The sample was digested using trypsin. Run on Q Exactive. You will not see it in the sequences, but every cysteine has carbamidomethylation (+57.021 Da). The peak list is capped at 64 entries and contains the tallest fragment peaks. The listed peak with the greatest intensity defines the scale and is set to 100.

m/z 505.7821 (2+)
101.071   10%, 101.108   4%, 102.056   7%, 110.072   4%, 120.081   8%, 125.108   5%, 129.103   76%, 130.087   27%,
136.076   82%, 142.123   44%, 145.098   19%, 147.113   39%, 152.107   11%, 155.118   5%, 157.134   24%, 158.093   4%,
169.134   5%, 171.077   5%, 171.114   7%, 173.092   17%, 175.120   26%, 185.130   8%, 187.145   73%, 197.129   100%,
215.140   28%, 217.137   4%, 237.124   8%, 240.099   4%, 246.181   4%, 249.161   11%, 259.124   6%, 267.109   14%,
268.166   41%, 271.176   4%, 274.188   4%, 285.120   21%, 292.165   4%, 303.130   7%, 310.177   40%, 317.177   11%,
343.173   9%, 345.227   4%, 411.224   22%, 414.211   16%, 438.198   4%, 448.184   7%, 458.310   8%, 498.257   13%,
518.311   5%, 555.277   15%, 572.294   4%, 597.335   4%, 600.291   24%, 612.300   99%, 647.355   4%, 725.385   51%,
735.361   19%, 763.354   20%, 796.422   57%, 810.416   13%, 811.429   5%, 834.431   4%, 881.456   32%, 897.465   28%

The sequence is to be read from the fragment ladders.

The precursor ion at m/z 505.7821 carries charge 2+, so its neutral mass is 1009.550 Da.

y ions in order from the C-terminus, measured from water plus a proton (19.018):
y1 147.113: +128.095 = K
y2 310.177: +163.064 = Y
y3 411.224: +101.047 = T
y4 498.257: +87.033 = S
y5 555.277: +57.020 = G
y6 612.300: +57.023 = G
y7 725.385: +113.085 = L/I
y8 796.422: +71.037 = A
y9 897.465: +101.043 = T
From the last y ion to the intact peptide (MH+): 113.09 = L/I

So the match is ITAIGGSTYK, and its mass works out to 1009.544 Da. Caveat: nothing in these steps tells L from I.

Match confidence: secure, 99%
Fragment ions:
imm. K	101.108
y1-H2O	129.103
y1-NH3	130.087
imm. Y	136.076
internal-TA-CO	145.098
y1	147.113
internal-AI-CO	157.134
internal-IG	171.114
internal-TA	173.092
internal-AI	185.130
a2	187.145
b2-H2O	197.129
b2	215.140
b3-H2O	268.166
y2-H2O	292.165
internal-GGST	303.130
y2	310.177
y3	411.224
y4	498.257
y5	555.277
y6	612.300
y7	725.385
y8	796.422
y9	897.465
Looks chimeric with: KAYEVMIR (2+, m/z 505.28): y1 175.120, y4 518.311, y5 647.355, y6 810.416, y7 881.456